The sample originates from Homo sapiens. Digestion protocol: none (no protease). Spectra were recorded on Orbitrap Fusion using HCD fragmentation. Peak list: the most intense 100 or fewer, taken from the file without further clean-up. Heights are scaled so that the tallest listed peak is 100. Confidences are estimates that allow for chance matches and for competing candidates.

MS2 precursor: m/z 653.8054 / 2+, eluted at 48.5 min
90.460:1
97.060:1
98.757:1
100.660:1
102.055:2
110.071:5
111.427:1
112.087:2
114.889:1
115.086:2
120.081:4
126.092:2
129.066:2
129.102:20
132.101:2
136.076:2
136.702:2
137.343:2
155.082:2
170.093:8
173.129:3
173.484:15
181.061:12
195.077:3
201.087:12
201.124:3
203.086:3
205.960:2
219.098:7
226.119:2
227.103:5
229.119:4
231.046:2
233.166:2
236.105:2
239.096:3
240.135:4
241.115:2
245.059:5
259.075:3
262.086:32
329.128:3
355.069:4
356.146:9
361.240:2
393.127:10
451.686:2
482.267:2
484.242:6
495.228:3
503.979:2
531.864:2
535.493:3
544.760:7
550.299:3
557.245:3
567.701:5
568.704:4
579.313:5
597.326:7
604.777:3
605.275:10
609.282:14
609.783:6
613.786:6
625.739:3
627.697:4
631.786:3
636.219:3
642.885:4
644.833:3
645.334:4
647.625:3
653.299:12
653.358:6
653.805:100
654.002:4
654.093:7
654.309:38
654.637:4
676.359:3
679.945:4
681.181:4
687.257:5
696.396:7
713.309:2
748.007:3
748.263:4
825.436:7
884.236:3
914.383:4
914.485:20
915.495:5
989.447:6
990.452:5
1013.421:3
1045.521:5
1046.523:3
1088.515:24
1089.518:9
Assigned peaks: 219.098 y2, 914.485 y8, 1045.521 y9, 262.086 b2, 393.127 b3, 748.263 b6, 989.447 b8, 495.228 b8++, 1088.515 b9, 544.760 b9++, 609.282 b10++, 201.087 y2-H2O, 245.059 b2-NH3, 329.128 b3-CH4SO, 653.805 precursor++, 356.146 internal PEE, 484.242 internal PEEK, 597.326 internal PEEKL, 696.396 internal PEEKLV, 102.055 imm(E), 609.783 b10++ 13C, 654.309 precursor++ 13C, 915.495 y8 13C, 990.452 b8 13C, 1046.523 y9 13C, 1089.518 b9 13C
Best candidate: NM[+15.9949]MPEEKLVEA - 0.99
Modifications: oxidation on M2 | Molecular formula: C54H91N13O20S2 | Calculated monoisotopic mass: 1305.5945 Da | Intensity explained: 55% | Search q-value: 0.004 | Protein: Tudor-interacting repair regulator protein (NUDT16L1, Q9BRJ7) | Species: Homo sapiens | Order not fixed by the main ion series: N1-M2, P4-E6, K7-L8